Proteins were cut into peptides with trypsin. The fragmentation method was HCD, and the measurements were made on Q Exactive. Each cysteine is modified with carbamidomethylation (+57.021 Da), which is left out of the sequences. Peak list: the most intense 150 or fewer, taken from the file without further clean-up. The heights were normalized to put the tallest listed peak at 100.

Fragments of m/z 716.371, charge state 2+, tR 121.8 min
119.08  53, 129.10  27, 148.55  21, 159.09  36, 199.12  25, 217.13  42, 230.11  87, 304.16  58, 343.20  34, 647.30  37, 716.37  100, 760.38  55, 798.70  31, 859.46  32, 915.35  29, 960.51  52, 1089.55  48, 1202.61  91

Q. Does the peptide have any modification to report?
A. No modifications to list.

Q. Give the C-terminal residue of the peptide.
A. Arginine [R].

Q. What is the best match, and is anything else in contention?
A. TQLETVLVEDER - 99%

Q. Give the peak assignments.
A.
mz,ion
230.11,b2
304.16,y2
343.20,b3
647.30,y5
716.37,p++
760.38,y6
859.46,y7
960.51,y8
1089.55,y9
1202.61,y10

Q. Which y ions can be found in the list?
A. y2, y5, y6, y7, y8, y9 and y10.